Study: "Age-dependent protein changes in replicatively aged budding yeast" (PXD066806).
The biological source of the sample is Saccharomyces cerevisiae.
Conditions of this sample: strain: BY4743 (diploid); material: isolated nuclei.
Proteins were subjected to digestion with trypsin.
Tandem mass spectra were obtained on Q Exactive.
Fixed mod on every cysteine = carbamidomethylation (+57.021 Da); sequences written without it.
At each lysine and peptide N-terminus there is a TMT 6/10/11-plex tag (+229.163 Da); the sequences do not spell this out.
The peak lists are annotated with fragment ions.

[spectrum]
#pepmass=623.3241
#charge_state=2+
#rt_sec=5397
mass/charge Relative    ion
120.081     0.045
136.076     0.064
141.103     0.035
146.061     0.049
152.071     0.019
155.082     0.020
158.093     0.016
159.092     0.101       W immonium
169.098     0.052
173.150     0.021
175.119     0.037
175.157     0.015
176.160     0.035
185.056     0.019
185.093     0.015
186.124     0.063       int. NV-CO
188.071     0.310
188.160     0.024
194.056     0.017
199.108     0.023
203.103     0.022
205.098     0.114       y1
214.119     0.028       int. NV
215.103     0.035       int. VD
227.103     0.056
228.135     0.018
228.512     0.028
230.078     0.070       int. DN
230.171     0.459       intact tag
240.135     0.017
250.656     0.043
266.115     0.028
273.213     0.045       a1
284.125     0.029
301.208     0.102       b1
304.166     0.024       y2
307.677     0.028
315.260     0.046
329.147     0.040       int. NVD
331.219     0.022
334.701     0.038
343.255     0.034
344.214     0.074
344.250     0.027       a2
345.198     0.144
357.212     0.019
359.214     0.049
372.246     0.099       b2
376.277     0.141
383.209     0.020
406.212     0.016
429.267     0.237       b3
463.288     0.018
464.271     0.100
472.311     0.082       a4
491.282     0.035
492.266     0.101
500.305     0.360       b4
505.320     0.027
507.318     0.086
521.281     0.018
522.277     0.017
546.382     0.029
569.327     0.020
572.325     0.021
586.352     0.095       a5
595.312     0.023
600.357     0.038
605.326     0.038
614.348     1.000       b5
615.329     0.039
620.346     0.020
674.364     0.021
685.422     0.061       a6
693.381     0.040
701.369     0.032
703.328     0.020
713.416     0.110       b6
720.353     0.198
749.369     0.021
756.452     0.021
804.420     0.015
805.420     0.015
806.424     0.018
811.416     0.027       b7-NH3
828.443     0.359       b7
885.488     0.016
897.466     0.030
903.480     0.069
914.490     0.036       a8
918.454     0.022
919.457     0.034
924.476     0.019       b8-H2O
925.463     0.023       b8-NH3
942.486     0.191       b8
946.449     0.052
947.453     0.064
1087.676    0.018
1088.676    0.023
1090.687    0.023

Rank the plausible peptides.
#1 AAGANVDNVW, probability 0.99

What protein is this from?
Large ribosomal subunit protein P1B (RPP1B, P10622), residues 31 to 40.

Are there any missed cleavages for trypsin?
None present.

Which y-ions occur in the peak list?
y1 and y2.